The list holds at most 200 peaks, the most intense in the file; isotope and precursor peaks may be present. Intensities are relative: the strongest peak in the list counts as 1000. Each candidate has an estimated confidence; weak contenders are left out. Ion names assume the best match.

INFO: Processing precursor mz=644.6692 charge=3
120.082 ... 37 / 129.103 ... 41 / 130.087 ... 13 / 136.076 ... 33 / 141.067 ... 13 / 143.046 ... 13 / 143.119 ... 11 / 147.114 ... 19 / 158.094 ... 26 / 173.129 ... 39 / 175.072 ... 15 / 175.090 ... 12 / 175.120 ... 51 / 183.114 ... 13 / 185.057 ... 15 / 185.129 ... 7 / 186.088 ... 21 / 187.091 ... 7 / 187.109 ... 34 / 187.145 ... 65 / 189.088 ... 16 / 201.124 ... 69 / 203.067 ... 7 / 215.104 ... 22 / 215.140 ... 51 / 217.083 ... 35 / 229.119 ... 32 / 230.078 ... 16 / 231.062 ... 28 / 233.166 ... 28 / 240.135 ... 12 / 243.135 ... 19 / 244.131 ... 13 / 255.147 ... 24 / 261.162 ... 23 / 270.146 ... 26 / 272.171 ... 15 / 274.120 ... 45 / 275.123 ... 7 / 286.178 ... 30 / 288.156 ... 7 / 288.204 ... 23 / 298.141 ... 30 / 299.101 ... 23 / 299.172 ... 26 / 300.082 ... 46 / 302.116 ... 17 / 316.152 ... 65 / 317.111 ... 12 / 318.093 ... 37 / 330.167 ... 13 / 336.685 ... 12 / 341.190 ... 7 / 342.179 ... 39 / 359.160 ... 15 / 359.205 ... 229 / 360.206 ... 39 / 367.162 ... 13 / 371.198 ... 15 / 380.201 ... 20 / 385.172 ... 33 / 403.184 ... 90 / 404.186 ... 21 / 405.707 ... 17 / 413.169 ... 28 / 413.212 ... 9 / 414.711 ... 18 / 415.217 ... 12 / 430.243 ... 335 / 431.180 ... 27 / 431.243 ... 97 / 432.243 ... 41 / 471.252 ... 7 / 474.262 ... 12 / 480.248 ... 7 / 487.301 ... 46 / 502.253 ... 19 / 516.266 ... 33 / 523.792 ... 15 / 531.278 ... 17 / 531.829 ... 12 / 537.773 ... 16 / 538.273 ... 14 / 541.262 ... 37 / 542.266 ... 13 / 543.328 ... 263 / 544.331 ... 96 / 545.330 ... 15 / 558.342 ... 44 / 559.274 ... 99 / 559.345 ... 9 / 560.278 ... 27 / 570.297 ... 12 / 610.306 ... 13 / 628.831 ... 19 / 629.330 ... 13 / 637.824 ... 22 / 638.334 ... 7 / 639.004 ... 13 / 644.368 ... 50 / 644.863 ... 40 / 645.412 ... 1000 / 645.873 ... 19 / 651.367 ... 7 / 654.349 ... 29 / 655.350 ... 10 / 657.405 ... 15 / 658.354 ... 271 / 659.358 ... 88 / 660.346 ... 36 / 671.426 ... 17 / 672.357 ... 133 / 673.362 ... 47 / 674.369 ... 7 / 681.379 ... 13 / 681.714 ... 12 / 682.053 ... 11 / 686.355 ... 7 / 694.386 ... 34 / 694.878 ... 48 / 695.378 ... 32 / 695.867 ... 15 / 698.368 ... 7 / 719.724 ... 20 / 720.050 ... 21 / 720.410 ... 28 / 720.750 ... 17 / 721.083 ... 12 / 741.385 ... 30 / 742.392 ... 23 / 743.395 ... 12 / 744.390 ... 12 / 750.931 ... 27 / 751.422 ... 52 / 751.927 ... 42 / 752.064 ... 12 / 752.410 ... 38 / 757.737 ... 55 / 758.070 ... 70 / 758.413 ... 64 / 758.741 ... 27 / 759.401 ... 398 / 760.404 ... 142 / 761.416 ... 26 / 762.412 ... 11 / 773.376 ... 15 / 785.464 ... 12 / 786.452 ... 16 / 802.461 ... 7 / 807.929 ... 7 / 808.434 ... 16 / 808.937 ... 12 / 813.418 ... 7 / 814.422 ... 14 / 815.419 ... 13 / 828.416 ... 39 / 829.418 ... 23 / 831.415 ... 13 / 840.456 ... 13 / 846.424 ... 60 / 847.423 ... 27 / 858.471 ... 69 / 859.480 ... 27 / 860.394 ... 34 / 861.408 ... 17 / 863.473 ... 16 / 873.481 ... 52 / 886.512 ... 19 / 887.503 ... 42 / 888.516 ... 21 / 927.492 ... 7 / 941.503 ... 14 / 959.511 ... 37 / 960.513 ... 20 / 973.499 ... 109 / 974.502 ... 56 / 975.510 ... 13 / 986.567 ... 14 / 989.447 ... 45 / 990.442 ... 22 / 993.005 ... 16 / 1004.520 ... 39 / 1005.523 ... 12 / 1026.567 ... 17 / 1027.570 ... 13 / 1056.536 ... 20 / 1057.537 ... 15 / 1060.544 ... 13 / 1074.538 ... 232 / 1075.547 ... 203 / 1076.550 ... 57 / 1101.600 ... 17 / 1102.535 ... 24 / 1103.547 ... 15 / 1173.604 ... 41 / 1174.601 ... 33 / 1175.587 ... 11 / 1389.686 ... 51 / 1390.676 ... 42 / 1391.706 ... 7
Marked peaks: 175.120 y1 +R | 359.205 y3 +PS | 430.243 y4 +A | 543.328 y5 +I | 272.171 y5++ | 658.354 y6 +D | 858.471 y8 +VT | 973.499 y9 +D | 244.131 b2 +KD | 359.160 b3 +D | 559.274 b5 +SI | 672.357 b6 +I | 336.685 b6++ | 380.201 b7++ +S | 846.424 b8 +S | 959.511 b9 +L | 1074.538 b10 +D | 537.773 b10++ | 1173.604 b11 +V | 637.824 b12++ +T | 1389.686 b13 +D | 158.094 y1-NH3 | 341.190 y3-H2O | 342.179 y3-NH3 | 413.212 y4-NH3 | 840.456 y8-H2O | 541.262 b5-H2O | 654.349 b6-H2O | 741.385 b7-H2O | 371.198 b7-H2O++ | 828.416 b8-H2O | 414.711 b8-H2O++ | 941.503 b9-H2O | 471.252 b9-H2O++ | 1056.536 b10-H2O | 628.831 b12-H2O++ | 531.278 a5 | 644.368 a6 | 173.129 internal SI-CO | 175.072 internal SS | 183.114 internal SI-H2O | 185.057 internal DS-H2O | 185.129 internal IA | 187.109 internal DV-CO | 189.088 internal TD-CO | 201.124 internal SI | 203.067 internal DS | 215.104 internal DV | 217.083 internal TD | 229.119 internal LD | 231.062 internal DD | 270.146 internal ISS-H2O | 288.156 internal ISS | 298.141 internal DSI-H2O | 300.082 internal DDS-H2O | 316.152 internal DSI | 318.093 internal DDS | 330.167 internal TDI | 403.184 internal SSLD | 415.217 internal SLDV | 431.180 internal DDSI | 360.206 y3 M+1 | 404.186 internal SSLD M+1 | 431.243 y4 M+1 | 432.243 y4 M+2 | 538.273 b10++ M+1 | 542.266 b5-H2O M+1 | 544.331 y5 M+1 | 545.330 y5 M+2 | 560.278 b5 M+1 | 629.330 b12-H2O++ M+1 | 655.350 b6-H2O M+1 | 659.358 y6 M+1 | 673.362 b6 M+1 | 674.369 b6 M+2 | 742.392 b7-H2O M+1 | 743.395 b7-H2O M+2 | 829.418 b8-H2O M+1 | 847.423 b8 M+1 | 859.480 y8 M+1 | 960.513 b9 M+1 | 974.502 y9 M+1 | 975.510 y9 M+2 | 1057.537 b10-H2O M+1 | 1075.547 b10 M+1 | 1076.550 b10 M+2 | 1174.601 b11 M+1
Top candidate: KDDSIISSLDVTDIAPSR [confident]
Modifications: none
Elemental formula: C81H138N22O32
Mass error: +0.5 ppm
Backbone bonds with an ion: 14 of 17
Protein match: DNA repair protein XRCC4 (XRCC4, Q13426)
Position in protein: 253-270
Protein's organism: Homo sapiens
Order not fixed by the main ion series: K1-D2, S4-I5, P16-S17

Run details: The sample comes from Homo sapiens. Fragmented using HCD.